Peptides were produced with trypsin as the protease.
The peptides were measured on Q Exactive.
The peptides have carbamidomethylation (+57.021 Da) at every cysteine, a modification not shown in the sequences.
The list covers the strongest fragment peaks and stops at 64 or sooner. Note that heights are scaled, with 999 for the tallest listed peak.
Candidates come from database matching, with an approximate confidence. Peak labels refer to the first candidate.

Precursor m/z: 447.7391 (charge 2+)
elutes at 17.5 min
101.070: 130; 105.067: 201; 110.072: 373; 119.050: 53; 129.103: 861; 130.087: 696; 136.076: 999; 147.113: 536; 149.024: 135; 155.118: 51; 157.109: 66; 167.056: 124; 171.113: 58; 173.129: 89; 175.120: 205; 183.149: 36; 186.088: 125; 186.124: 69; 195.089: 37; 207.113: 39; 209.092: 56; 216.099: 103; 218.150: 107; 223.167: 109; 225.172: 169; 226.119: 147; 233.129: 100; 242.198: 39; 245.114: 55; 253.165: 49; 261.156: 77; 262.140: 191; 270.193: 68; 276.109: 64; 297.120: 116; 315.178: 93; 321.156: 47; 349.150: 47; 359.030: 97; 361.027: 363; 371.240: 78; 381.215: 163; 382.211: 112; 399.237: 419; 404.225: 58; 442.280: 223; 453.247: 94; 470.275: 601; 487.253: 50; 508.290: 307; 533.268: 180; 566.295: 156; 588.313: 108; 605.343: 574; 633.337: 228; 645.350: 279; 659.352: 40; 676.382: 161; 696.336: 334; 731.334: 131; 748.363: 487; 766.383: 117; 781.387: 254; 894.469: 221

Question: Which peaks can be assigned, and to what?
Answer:
129.103,y1-H2O
130.087,y1-NH3
136.076,Imm-Y
147.113,y1
242.198,a2
245.114,y2-NH3
253.165,b2-NH3
262.140,y2
270.193,b2
371.240,a3
382.211,b3-NH3
399.237,b3
442.280,a4
453.247,b4-NH3
470.275,b4
605.343,a5
633.337,b5
731.334,b6-NH3
748.363,b6
894.469,parent

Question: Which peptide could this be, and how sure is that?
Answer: RLEAYDK [secure]

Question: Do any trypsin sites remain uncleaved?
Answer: The number of missed sites is 1: after R1.

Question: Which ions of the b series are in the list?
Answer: b2, b3, b4, b5 and b6.

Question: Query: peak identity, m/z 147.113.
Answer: Ion y1 is the peak at m/z 147.113: the last residue (K), charge 1+.